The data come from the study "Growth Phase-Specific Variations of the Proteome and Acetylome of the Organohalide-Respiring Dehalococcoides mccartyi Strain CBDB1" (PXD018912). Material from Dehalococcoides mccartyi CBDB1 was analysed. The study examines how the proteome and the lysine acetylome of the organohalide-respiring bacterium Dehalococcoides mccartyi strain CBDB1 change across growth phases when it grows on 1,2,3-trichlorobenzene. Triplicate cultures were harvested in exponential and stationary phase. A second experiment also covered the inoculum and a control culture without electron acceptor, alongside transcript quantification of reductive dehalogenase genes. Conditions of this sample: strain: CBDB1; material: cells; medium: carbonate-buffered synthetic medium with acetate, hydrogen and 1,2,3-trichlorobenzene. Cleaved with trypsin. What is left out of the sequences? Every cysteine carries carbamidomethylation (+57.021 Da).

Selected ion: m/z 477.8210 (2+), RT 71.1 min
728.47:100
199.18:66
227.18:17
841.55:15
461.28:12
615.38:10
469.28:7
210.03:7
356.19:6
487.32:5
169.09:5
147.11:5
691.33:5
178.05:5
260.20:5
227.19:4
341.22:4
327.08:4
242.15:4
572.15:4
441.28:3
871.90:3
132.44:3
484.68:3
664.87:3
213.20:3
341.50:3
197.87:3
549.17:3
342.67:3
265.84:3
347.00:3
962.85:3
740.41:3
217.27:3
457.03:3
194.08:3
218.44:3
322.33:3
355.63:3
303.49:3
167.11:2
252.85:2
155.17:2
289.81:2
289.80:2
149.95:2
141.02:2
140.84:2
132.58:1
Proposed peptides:
1. IILQNLIK | confident
Chemical formula: C45H83N11O11
Mass error: +0.1 ppm
Neutral mass: 953.627 Da
Identified fragments:
- 147.11: y1
- 199.18: a2
- 227.18: b2
- 242.15: int. LQ
- 260.20: y2
- 341.22: int. NLI
- 356.19: int. LQN
- 469.28: int. ILQN
- 487.32: y4
- 615.38: y5
- 728.47: y6
- 841.55: y7